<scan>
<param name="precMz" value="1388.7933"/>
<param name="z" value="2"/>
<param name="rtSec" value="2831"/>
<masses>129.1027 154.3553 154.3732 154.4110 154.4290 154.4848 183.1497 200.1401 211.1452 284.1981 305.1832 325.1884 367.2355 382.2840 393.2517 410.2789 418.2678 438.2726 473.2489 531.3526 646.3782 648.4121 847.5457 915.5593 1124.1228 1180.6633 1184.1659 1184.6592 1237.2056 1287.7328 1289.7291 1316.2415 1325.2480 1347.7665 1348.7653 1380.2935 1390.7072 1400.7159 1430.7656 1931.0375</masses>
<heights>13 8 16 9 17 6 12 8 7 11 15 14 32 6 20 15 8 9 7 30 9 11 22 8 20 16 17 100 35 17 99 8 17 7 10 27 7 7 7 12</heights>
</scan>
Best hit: AKPIPVQLPIGAEDRFEGVIDLITGK
ID confidence: fairly high
Chemical formula: C127H210N32O37
Calculated mass: 2775.5535 Da
Mass error: +6.7 ppm
Explained intensity: 35%
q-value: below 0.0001
Protein match: Elongation factor G (fusA, Q72CI3)
Position in protein: 157-182
Taxon: Nitratidesulfovibrio vulgaris
Stretches of unproven order: A1-K2, P3-I4, P5-L8, P9-D14, R15-E17, G18-I20, T24-K26
Ions assigned: y1-H2O (129.1027) | b2 (200.1401) | y3 (305.1832) | internal-PVQ (325.1884) | a4 (382.2840) | b4-NH3 (393.2517) | b4 (410.2789) | y4 (418.2678) | internal-IPVQ (438.2726) | y5 (531.3526) | y6 (646.3782) | internal-PIPVQL (648.4121) | b8 (847.5457) | y9 (915.5593) | y22^2 (1184.1659) | y12 (1347.7665) | y12 iso1 (1348.7653) | precursor-NH3^2 (1380.2935)

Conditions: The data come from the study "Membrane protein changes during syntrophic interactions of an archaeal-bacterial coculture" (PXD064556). Species listed for the study: Nitratidesulfovibrio vulgaris str. Hildenborough and Methanococcus maripaludis S2. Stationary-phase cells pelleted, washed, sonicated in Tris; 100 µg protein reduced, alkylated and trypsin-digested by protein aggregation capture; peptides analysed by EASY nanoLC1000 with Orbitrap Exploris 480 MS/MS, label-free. Sample details: material: whole cells; medium: CCMA medium, anaerobic, 37 °C; time: stationary phase. The digesting enzyme was trypsin. For these measurements the instrument was Orbitrap Exploris 480 and fragmentation was done by HCD.